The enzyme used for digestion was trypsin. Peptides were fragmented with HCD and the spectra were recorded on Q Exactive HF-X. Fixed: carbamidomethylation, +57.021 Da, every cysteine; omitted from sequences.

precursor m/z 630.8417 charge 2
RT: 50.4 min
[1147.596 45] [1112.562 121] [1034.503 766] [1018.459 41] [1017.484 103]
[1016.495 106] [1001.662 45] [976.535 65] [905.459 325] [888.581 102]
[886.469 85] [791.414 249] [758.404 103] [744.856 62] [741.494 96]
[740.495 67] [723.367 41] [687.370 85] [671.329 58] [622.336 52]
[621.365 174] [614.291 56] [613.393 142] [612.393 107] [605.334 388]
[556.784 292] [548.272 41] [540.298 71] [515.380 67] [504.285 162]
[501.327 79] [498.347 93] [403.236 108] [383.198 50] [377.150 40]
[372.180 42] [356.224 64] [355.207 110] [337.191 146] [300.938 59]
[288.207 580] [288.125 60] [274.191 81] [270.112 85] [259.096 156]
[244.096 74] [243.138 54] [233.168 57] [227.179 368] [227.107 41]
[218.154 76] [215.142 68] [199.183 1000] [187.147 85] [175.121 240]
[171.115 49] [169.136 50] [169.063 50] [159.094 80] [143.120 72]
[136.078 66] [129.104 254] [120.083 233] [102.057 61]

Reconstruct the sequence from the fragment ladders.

Given a precursor m/z of 630.8417 and a charge of 2+, the neutral mass equals 1259.669 Da.

y series, reading in from the C-terminus, initial value water plus a proton (19.018):
y1 175.121: +156.103 = R
y2 288.207: +113.086 = L/I
y3 403.236: +115.029 = D
y4 504.285: +101.049 = T
y5 605.334: +101.049 = T
y6 791.414: +186.080 = W
y7 905.459: +114.045 = N
y8 1034.503: +129.044 = E
y9 1147.596: +113.093 = L/I
The last y ion falls 113.08 short of MH+, which corresponds to L/I

b fragments, read from the N-terminus, starting with one proton (1.007):
b2 227.179: +226.172 = perhaps L/I + L/I
b3 356.224: +129.045 = E

Sequence matched: LIENWTTDLR (theoretical mass 1259.651 Da). Note that the steps do not separate L from I.

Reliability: very high, 99%
Annotation:
Imm-E 102.057
Imm-W 159.094
y1+ 175.121
a2+ 199.183
int(IE-CO) 215.142
b2+ 227.179
int(IE) 243.138
int(EN) 244.096
y2+ 288.207
b3+ 356.224
y3+ 403.236
y4+ 504.285
y5+ 605.334
y6+ 791.414
y7+ 905.459
y8-H2O+ 1016.495
y8-NH3+ 1017.484
y8+ 1034.503
y9+ 1147.596
Probably mixed in: EGTIFNDPEQAFHEVR (3+, m/z 630.31): y2+ 274.191, b3+ 288.125, y4+ 540.298, y5+ 687.370, y6+ 758.404, y7+ 886.469, y9+ 1112.562